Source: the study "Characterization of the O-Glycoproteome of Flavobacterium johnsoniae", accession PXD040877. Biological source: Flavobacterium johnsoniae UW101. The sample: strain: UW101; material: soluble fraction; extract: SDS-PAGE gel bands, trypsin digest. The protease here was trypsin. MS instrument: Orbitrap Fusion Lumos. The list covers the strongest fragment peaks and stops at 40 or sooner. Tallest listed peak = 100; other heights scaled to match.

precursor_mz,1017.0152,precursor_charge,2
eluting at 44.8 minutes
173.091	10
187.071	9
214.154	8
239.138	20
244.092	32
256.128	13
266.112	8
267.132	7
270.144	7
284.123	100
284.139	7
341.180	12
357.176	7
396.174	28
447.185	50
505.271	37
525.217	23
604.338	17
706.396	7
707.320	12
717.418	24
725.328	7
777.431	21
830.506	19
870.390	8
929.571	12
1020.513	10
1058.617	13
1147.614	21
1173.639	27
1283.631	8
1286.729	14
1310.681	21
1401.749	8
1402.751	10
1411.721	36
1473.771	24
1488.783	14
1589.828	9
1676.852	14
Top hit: DAGLSTSDIDEVILVGGSTR(+28.03) (prob. 85%) or anything else (prob. 15%)
PTMs: dimethylation on R20; Intensity explained: 36%; Backbone bonds with an ion: 14 of 19; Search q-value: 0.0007; Protein match: Chaperone protein DnaK (dnaK, A5FGL1); Protein's organism: Flavobacterium johnsoniae; Neutral mass: 2032.016 Da; Residues the ladder does not order: D1-A2, G16-R20
What each peak is:
ion	m/z
y5	505.271
b3	244.092
y11	1173.639
y7	717.418
y8	830.506
y6	604.338
y16	1676.852
y12	1286.729
y14	1488.783
y10	1058.617
y9	929.571
y13+i	1402.751
y15	1589.828
b2	187.071
y13	1401.749
b4	357.176